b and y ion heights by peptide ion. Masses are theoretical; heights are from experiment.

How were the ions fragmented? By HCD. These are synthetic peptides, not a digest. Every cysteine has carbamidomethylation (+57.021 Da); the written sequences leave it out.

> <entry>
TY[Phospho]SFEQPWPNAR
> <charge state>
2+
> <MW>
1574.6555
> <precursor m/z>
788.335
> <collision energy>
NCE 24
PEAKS
(175.119, 4) (y1)
(246.156, 2) (y2)
(345.085, 26) (b2)
(360.199, 2) (y3)
(432.117, 11) (b3)
(457.252, 50) (y4)
(579.185, 10) (b4)
(616.296, 2) (y10++)
(643.331, 6) (y5)
(708.228, 16) (b5)
(740.384, 100) (y6)
(836.286, 24) (b6)
(868.442, 25) (y7)
(997.485, 16) (y8)
(1119.418, 12) (b8)
(1144.553, 7) (y9)
(1231.585, 20) (y10)
$$$$

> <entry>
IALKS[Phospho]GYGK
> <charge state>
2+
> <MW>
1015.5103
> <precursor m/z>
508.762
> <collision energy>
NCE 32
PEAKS
(147.113, 35) (y1)
(185.128, 100) (b2)
(204.134, 39) (y2)
(298.213, 8) (b3)
(360.160, 13) (y6++)
(367.198, 6) (y3)
(416.702, 56) (y7++)
(424.219, 32) (y4)
(426.307, 4) (b4)
(452.220, 78) (y8++)
(591.217, 22) (y5)
(719.312, 24) (y6)
(832.396, 38) (y7)
(903.434, 38) (y8)
$$$$

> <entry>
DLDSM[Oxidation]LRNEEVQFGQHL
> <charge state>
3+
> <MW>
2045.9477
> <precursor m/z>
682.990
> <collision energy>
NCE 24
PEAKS
(132.102, 8) (y1)
(229.118, 31) (b2)
(269.161, 13) (y2)
(344.145, 13) (b3)
(365.188, 6) (y6++)
(397.219, 2) (y3)
(414.722, 5) (y7++)
(431.177, 3) (b4)
(454.241, 18) (y4)
(481.224, 2) (b8++)
(545.745, 11) (b9++)
(578.213, 2) (b5)
(601.309, 36) (y5)
(610.267, 25) (b10++)
(659.801, 9) (b11++)
(678.836, 11) (y11++)
(723.830, 5) (b12++)
(729.368, 24) (y6)
(735.378, 15) (y12++)
(808.896, 9) (y13++)
(828.436, 16) (y7)
(847.398, 4) (b7)
(852.412, 36) (y14++)
(909.926, 100) (y15++)
(957.479, 7) (y8)
(1090.483, 6) (b9)
(1219.526, 10) (b10)
(1318.594, 4) (b11)
$$$$

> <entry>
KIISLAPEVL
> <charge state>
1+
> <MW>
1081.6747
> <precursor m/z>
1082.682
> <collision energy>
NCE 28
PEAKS
(355.270, 3) (b3)
(442.302, 3) (b4)
(457.266, 17) (y4)
(528.303, 8) (y5)
(555.386, 18) (b5)
(626.424, 100) (b6)
(723.476, 3) (b7)
(728.419, 2) (y7)
(841.503, 2) (y8)
(852.519, 9) (b8)
(951.587, 32) (b9)
$$$$

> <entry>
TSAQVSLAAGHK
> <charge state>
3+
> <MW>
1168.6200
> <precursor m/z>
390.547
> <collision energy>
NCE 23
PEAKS
(147.113, 6) (y1)
(189.087, 38) (b2)
(206.619, 6) (y4++)
(242.137, 19) (y5++)
(260.124, 2) (b3)
(284.172, 6) (y2)
(298.679, 9) (y6++)
(341.193, 21) (y3)
(342.195, 14) (y7++)
(388.183, 21) (b4)
(391.730, 13) (y8++)
(412.230, 52) (y4)
(455.759, 24) (y9++)
(483.267, 100) (y5)
(487.251, 13) (b5)
(491.277, 87) (y10++)
(534.793, 64) (y11++)
(574.283, 14) (b6)
(596.352, 44) (y6)
(683.383, 72) (y7)
(687.367, 4) (b7)
(782.452, 55) (y8)
(910.510, 5) (y9)
$$$$

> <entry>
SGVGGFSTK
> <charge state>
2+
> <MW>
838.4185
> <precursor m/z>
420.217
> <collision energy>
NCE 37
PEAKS
(145.061, 19) (b2)
(147.113, 14) (y1)
(244.129, 3) (b3)
(248.160, 22) (y2)
(335.193, 30) (y3)
(482.261, 8) (y4)
(539.282, 14) (y5)
(596.304, 100) (y6)
(695.372, 11) (y7)
(752.394, 7) (y8)
$$$$

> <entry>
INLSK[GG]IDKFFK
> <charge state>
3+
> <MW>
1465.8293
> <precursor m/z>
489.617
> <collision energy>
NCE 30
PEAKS
(147.113, 22) (y1)
(228.134, 30) (b2)
(294.181, 14) (y2)
(341.218, 2) (b3)
(342.689, 1) (y5++)
(441.250, 8) (y3)
(520.300, 12) (y7++)
(563.816, 48) (y8++)
(569.345, 10) (y4)
(620.358, 68) (y9++)
(660.869, 2) (b10++)
(677.380, 100) (y10++)
(684.372, 11) (y5)
(797.456, 15) (y6)
(1126.625, 10) (y8)
$$$$

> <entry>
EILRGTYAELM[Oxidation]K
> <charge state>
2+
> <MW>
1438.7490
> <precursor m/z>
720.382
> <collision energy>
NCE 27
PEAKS
(147.113, 34) (y1)
(243.134, 7) (b2)
(294.148, 61) (y2)
(407.232, 34) (y3)
(452.748, 3) (b8++)
(512.319, 10) (b4)
(517.269, 19) (b9++)
(536.275, 9) (y4)
(542.776, 2) (y9++)
(573.811, 13) (b10++)
(599.318, 4) (y10++)
(607.312, 7) (y5)
(647.329, 9) (b11++)
(655.860, 10) (y11++)
(670.388, 8) (b6)
(770.375, 4) (y6)
(833.452, 13) (b7)
(904.489, 24) (b8)
(928.444, 8) (y8)
(1033.531, 100) (b9)
(1146.615, 66) (b10)
(1197.630, 2) (y10)
(1293.651, 27) (b11)
$$$$

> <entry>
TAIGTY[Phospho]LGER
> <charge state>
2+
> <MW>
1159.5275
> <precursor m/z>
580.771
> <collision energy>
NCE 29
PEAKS
(173.092, 31) (b2)
(175.119, 7) (y1)
(286.176, 6) (b3)
(304.162, 2) (y2)
(343.198, 1) (b4)
(361.183, 6) (y3)
(409.676, 4) (y6++)
(438.187, 5) (y7++)
(474.267, 8) (y4)
(494.729, 39) (y8++)
(717.297, 11) (y5)
(818.344, 15) (y6)
(875.366, 100) (y7)
(988.450, 29) (y8)
$$$$

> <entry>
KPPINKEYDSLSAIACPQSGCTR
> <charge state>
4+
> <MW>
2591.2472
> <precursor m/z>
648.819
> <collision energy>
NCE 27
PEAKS
(175.119, 4) (y1)
(226.155, 7) (b2)
(276.167, 2) (y2)
(290.629, 1) (y5++)
(354.658, 1) (y6++)
(403.185, 75) (y7++)
(436.197, 2) (y3)
(436.292, 3) (b4)
(483.200, 13) (y8++)
(493.219, 19) (y4)
(519.615, 2) (b14+++)
(543.285, 4) (b9++)
(550.335, 2) (b5)
(580.251, 52) (y5)
(586.801, 2) (b10++)
(643.343, 6) (b11++)
(686.859, 7) (b12++)
(708.309, 15) (y6)
(722.378, 57) (b13++)
(778.920, 31) (b14++)
(805.362, 100) (y7)
(814.438, 33) (b15++)
(894.453, 12) (b16++)
(965.393, 7) (y8)
(970.536, 2) (b8)
(1036.430, 4) (y9)
(1085.563, 2) (b9)
(1443.748, 1) (b13)
$$$$

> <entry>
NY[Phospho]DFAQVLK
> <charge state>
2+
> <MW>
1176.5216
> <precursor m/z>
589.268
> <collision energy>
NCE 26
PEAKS
(147.113, 37) (y1)
(260.197, 43) (y2)
(358.080, 57) (b2)
(359.265, 29) (y3)
(473.107, 33) (b3)
(487.324, 24) (y4)
(532.247, 2) (y8++)
(558.361, 46) (y5)
(620.175, 11) (b4)
(691.212, 11) (b5)
(705.429, 40) (y6)
(819.271, 12) (b6)
(820.456, 100) (y7)
(918.339, 14) (b7)
(1031.423, 4) (b8)
(1063.486, 47) (y8)
$$$$

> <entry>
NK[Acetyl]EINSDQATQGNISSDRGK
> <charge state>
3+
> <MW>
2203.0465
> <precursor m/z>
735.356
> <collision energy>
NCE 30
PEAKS
(147.113, 3) (y1)
(285.156, 83) (b2)
(360.235, 17) (y3)
(414.198, 41) (b3)
(467.241, 5) (y9++)
(521.744, 4) (b9++)
(527.282, 7) (b4)
(562.294, 7) (y5)
(581.794, 12) (y11++)
(617.313, 4) (y12++)
(649.326, 46) (y6)
(681.342, 24) (y13++)
(728.357, 5) (b6)
(738.856, 7) (y14++)
(762.410, 15) (y7)
(782.372, 25) (y15++)
(839.393, 77) (y16++)
(876.453, 5) (y8)
(895.935, 68) (y17++)
(933.475, 40) (y9)
(960.456, 100) (y18++)
(1061.533, 19) (y10)
(1162.581, 23) (y11)
(1233.618, 14) (y12)
$$$$

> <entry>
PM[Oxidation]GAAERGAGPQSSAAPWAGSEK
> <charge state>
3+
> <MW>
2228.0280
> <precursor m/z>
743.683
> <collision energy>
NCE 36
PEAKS
(147.113, 24) (y1)
(245.095, 47) (b2)
(276.155, 13) (y2)
(302.117, 9) (b3)
(363.187, 19) (y3)
(373.154, 4) (b4)
(387.693, 16) (y7++)
(420.209, 50) (y4)
(444.191, 4) (b5)
(457.711, 7) (b10++)
(491.246, 56) (y5)
(570.267, 16) (b12++)
(613.783, 6) (b13++)
(657.299, 8) (b14++)
(677.325, 18) (y6)
(692.817, 7) (b15++)
(722.347, 6) (y15++)
(728.336, 5) (b16++)
(729.335, 4) (b7)
(774.378, 100) (y7)
(786.356, 5) (b8)
(845.415, 26) (y8)
(857.393, 5) (b9)
(893.429, 4) (y18++)
(914.415, 11) (b10)
(916.452, 15) (y9)
(928.948, 10) (y19++)
(964.466, 9) (y20++)
(992.977, 34) (y21++)
(1003.484, 15) (y10)
(1066.495, 8) (y22++)
(1090.516, 17) (y11)
(1372.649, 5) (y14)
(1455.665, 5) (b16)
$$$$